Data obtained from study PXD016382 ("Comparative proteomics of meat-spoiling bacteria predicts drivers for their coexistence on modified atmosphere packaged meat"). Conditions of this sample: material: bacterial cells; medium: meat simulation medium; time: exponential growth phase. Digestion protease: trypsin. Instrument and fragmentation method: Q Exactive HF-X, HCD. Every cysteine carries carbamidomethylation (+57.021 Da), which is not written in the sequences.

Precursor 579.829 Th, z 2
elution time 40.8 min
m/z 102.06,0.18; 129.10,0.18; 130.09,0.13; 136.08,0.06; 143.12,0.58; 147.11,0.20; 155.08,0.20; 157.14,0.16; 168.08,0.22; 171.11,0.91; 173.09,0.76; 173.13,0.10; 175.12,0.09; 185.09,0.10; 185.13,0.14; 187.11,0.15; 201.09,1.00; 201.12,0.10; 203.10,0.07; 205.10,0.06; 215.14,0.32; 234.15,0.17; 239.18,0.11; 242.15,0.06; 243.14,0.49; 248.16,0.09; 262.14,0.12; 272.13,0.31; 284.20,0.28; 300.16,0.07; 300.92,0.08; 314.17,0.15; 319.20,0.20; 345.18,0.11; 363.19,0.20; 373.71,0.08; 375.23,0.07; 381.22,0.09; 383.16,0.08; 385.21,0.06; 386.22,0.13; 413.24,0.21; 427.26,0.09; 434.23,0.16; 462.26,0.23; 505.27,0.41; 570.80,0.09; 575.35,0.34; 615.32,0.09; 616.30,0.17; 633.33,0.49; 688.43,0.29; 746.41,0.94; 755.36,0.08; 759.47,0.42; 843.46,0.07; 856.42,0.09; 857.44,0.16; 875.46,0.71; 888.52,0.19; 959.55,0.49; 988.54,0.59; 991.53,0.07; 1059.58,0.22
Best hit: VALEIQADATK
Match confidence: very strong, 99%
Modifications: none | Molecular formula: C50H87N13O18 | Calculated mass: 1157.6292 Da | Intensity explained: 61% | Backbone bonds with an ion: 10 of 10 | Protein's organism: Brochothrix thermosphacta | Order taken from the database: none
Identified fragments:
immonium E: 102.06
y1-H2O: 129.10
y1-NH3: 130.09
a2: 143.12
y1: 147.11
internal-AT-H2O: 155.08
internal-AL-CO: 157.14
b2: 171.11
internal-AT: 173.09
internal-AL: 185.13
internal-LE-CO: 215.14
internal-IQ: 242.15
internal-LE: 243.14
y2: 248.16
b3: 284.20
internal-ALE: 314.17
y3: 319.20
y7 2+: 373.71
b4: 413.24
y4: 434.23
y5: 505.27
y6-H2O: 615.32
y6-NH3: 616.30
y6: 633.33
y7: 746.41
y8-H2O: 857.44
y8: 875.46
y9: 988.54
y10: 1059.58